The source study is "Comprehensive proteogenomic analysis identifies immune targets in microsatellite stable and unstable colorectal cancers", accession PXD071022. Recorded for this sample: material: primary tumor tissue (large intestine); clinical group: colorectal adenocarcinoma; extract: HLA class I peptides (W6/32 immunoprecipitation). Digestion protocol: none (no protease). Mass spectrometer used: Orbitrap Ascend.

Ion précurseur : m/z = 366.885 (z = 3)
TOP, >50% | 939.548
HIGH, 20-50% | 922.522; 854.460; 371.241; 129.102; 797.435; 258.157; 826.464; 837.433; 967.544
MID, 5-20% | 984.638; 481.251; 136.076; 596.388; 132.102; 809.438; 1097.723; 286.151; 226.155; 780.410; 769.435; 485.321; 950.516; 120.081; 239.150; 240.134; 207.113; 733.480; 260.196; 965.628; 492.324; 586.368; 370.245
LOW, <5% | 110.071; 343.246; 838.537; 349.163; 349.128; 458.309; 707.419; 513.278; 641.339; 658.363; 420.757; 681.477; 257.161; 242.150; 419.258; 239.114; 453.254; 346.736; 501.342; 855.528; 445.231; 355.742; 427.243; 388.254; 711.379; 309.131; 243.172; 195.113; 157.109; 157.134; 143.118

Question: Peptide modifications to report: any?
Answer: No.

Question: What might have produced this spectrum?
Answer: RELNQRGLL, 0.99

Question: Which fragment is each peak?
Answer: y1 at 132.102; y4 at 458.309; y5 at 586.368; b2 at 286.151; b4 at 513.278; b5 at 641.339; b6 at 797.435; b7 at 854.460; b8 at 967.544; b6-NH3 at 780.410; b7-NH3 at 837.433; b8-NH3 at 950.516; a2 at 258.157; a3 at 371.241; a7 at 826.464; a8 at 939.548